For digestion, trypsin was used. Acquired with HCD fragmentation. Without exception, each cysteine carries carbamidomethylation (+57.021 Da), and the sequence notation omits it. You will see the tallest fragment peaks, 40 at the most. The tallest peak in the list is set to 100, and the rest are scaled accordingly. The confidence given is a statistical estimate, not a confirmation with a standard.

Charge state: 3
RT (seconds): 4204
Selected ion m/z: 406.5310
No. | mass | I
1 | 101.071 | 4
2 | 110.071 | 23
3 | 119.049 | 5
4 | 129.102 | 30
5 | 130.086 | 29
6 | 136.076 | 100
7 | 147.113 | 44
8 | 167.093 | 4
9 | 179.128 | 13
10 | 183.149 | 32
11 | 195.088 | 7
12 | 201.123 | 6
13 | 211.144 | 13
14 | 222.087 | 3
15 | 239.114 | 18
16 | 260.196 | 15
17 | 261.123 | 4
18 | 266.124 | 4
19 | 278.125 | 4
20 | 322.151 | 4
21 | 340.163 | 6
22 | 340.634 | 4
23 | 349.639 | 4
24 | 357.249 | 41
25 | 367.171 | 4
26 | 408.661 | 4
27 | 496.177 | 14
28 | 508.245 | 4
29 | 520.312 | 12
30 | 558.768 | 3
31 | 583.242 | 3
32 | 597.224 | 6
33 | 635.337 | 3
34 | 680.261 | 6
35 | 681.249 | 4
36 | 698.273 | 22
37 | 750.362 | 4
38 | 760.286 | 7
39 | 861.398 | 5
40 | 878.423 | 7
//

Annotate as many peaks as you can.
147.11 [y(1)+], 260.20 [y(2)+], 357.25 [y(3)+], 179.13 [y(3)++], 520.31 [y(4)+], 635.34 [y(5)+], 750.36 [y(6)+], 878.42 [y(7)+], 508.25 [y(8)++], 558.77 [y(9)++], 340.16 [b(3)+], 583.24 [b(5)+], 698.27 [b(6)+], 349.64 [b(6)++], 129.10 [y(1)-H2O+], 130.09 [y(1)-NH3+], 367.17 [y(6)-NH3++], 861.40 [y(7)-NH3+], 322.15 [b(3)-H2O+], 680.26 [b(6)-H2O+], 681.25 [b(6)-NH3+], 340.63 [b(6)-H2O++], 183.15 [internal PI-CO], 211.14 [internal PI], 239.11 [internal TH], 261.12 [internal YP], 266.12 [internal HQ], 496.18 [internal HQDD], 101.07 [Q immonium], 110.07 [H immonium], 136.08 [Y immonium]

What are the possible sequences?
1) TTHQDDYPIK (very high, 99%)

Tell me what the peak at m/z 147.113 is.
m/z 147.113 = y(1)+; the last residue (K), charge 1+.

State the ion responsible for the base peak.
The ion observed at m/z 136.076 is Y immonium. It represents the immonium ion of tyrosine.

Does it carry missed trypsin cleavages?
None.